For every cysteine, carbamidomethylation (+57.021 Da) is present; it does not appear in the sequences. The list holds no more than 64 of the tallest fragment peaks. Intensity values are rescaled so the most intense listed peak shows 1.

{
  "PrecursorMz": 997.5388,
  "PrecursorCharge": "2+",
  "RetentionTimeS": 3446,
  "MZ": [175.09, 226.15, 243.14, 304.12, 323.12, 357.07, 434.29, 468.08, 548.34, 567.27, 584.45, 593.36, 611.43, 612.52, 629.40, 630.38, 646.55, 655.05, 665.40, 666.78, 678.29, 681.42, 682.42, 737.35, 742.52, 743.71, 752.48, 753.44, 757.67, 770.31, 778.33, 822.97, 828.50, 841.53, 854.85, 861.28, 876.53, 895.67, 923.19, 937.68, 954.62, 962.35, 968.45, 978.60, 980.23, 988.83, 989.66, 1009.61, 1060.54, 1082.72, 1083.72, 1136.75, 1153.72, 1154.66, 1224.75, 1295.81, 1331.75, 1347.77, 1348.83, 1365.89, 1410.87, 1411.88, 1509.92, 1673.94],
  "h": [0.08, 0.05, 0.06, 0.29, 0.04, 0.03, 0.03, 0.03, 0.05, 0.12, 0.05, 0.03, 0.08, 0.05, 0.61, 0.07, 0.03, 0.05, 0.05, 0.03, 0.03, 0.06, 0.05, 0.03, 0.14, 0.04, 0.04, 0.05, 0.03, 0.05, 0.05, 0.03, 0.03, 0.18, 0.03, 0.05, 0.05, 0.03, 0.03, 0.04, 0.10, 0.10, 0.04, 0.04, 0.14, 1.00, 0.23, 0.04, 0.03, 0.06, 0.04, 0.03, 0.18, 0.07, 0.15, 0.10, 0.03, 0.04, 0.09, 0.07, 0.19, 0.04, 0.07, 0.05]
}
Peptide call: QNNKVDAAAQIVIPIDER (very high, 99%)
PTMs: none | Calculated monoisotopic mass: 1993.0593 Da | Mass error: +1.9 ppm | Matched intensity: 74% | Cleavages seen: 12 of 17 | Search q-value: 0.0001 | Protein match: Energy-dependent translational throttle protein EttA (ettA, A0A1S1P0Y7) | Protein positions: 296-313 | Order not fixed by the main ion series: Q1-N2, N3-K4, I11-V12, P14-D16
Annotation:
  988.83 prec-H2O^2
  629.40 y(5)
  304.12 y(2)
  1410.87 y(13)
  841.53 b(8) or y(7)
  1153.72 y(10)
  1224.75 y(11)
  742.52 y(6)
  567.27 b(5)-NH3
  954.62 y(8)
  1295.81 y(12)
  1348.83 b(13)-NH3
  175.09 y(1)
  611.43 y(5)-H2O
  630.38 y(5) isotope
  1154.66 y(10) isotope
  1509.92 y(14)
  1365.89 b(13)
  681.42 b(6)-H2O
  243.14 b(2)
  1082.72 y(9)
  584.45 b(5)
  876.53 y(16)^2
  753.44 b(7)-NH3
  226.15 b(2)-NH3
  1673.94 b(16)-NH3
  770.31 b(7)
  1411.88 y(13) isotope
  937.68 y(8)-NH3
  743.71 y(6) isotope
  1347.77 b(13)-H2O
  752.48 b(7)-H2O
  1083.72 y(9) isotope

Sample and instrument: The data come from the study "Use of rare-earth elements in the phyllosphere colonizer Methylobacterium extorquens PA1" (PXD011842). Species sampled: Methylorubrum extorquens PA1. Recorded for this sample: strain: PA1; material: bacterial cells. The proteins had been digested by trypsin. How were the spectra acquired? On Orbitrap Fusion, using HCD. The fragment scans are low resolution (about ±0.5 m/z).